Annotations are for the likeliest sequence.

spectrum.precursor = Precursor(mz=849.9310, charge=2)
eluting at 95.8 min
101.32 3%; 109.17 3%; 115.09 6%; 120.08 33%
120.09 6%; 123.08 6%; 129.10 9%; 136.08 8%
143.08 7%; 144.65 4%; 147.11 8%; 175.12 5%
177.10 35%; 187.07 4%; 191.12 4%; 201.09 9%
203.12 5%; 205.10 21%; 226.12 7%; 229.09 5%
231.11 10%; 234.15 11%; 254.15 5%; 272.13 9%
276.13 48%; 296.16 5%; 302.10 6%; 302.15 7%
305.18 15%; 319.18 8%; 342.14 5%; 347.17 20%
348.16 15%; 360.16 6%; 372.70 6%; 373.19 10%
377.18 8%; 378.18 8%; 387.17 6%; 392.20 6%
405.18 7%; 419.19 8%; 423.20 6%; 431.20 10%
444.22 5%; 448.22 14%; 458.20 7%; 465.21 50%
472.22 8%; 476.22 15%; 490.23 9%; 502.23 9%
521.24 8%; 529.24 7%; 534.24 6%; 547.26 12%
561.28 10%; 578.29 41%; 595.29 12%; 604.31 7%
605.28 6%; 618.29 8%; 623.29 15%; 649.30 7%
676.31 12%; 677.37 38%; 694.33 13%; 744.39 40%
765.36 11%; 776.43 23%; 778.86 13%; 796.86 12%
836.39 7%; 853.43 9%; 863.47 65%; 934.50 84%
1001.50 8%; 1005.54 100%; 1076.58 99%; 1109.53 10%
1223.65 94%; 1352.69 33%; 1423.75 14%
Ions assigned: 147.11 [y1], 234.15 [y2], 305.18 [y3], 465.21 [y4], 578.29 [y5], 677.37 [y6], 776.43 [y7], 863.47 [y8], 934.50 [y9], 1005.54 [y10], 1076.58 [y11], 1223.65 [y12], 1352.69 [y13], 205.10 [b2], 276.13 [b3], 347.17 [b4], 476.22 [b5], 623.29 [b6], 694.33 [b7], 765.36 [b8], 836.39 [b9], 129.10 [y1-H2O], 458.20 [b5-H2O], 605.28 [b6-H2O], 676.31 [b7-H2O], 177.10 [a2], 319.18 [a4], 448.22 [a5], 115.09 [int AA-CO], 143.08 [int AA], 201.09 [int AE], 272.13 [int AAE], 348.16 [int AEF], 373.19 [int VLC(cam)], 419.19 [int FAAE], 444.22 [int VLC(cam)A], 120.08 [F immonium]
Best match: GFAAEFAAASVVLC(cam)ASK (confident)
Elemental formula: C76H119N19O23S; Bonds covered: 15 of 16; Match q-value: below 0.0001; Protein: Phosphate transporter (KIW84_043429, A0A9D5AUP7); Order not shown by the fragments: G1-F2

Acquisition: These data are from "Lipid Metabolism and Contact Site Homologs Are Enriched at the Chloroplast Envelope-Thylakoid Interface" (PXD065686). Sample from Lathyrus oleraceus. Sample details: material: chloroplast membrane fraction; extract: sucrose gradient membrane fraction, in-gel tryptic digest. Cleavage enzyme: trypsin. What were the spectra measured on? Orbitrap Eclipse.